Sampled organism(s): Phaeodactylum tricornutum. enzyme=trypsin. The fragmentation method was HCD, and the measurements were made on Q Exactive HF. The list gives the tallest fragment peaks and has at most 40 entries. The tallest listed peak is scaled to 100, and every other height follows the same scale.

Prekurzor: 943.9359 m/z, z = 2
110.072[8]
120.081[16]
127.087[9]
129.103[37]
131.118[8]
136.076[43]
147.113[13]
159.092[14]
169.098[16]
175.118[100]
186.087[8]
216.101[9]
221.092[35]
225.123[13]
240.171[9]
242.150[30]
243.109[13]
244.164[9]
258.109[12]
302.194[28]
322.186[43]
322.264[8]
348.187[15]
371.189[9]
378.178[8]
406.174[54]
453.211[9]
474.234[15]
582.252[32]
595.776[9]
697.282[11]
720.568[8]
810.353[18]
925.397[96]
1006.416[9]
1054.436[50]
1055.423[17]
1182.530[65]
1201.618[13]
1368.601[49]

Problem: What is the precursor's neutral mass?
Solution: The value is 1885.857 Da, the product of (m/z − 1.00728) and 2.

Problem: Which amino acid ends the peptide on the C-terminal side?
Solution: R = arginine.

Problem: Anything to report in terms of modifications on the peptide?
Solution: No modification to report.

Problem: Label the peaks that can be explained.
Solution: y1 175.118, y3 453.211, y4 582.252, y5 697.282, y6 810.353, y7 925.397, y8 1054.436, y9 1182.530, y10 1368.601, b2 221.092, b4 406.174, a4 378.178, int(AN) 186.087, int(GAN) 243.109, Imm-Y 136.076, Imm-W 159.092

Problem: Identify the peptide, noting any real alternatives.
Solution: YGANLWKEDIDEYDR
Probability: 0.99

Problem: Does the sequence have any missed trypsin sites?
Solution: Total missed: 1 (after K7).

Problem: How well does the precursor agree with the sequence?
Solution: The mass error is +4.8 ppm, as the calculated m/z is 943.9314.